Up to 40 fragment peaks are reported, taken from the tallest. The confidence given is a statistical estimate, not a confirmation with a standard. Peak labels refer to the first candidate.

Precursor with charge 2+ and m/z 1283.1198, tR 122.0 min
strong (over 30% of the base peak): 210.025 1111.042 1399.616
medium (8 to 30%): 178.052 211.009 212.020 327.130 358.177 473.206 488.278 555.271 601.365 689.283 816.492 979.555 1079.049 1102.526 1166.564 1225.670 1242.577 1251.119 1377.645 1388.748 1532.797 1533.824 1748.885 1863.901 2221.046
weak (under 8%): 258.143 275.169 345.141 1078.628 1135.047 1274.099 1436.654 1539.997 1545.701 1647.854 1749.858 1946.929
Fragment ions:
  258.143 y2-NH3
  275.169 y2
  327.130 b3-H2O
  345.141 b3
  358.177 int. PIM(+15.99)
  473.206 int. PIM(+15.99)D
  488.278 y4
  555.271 b5
  601.365 y5
  816.492 y7
  979.555 y8
  1078.628 y9
  1079.049 y19-CH4SO++
  1102.526 y19-NH3++
  1111.042 y19++
  1166.564 y20-NH3++
  1225.670 y10
  1274.099 p-H2O++
  1388.748 y11
  1532.797 y13
  1647.854 y14
  1748.885 y15
  1863.901 y16
  1946.929 y17-CH4SO
  2221.046 y19
Peptide call: N(+0.98)TQPIM(+15.99)DTDGSYFVYSKLNVQK (strong, 85%) or NTQ(+0.98)PIM(+15.99)DTDGSYFVYSKLNVQK (very weak, 10%)
Formula: C113H173N27O39S | Theoretical neutral mass: 2564.2105 Da | Mass error: +5.7 ppm | Backbone bonds with an ion: 14 of 21 | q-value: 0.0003 | Observed mass: 2564.225 Da | Order not shown by the fragments: N1-Q3, P4-I5, G10-S11, S16-K17, N19-V20, Q21-K22

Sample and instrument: Organisms in this study: Homo sapiens and Mus musculus. Digestion protease: trypsin. The data come from Q Exactive.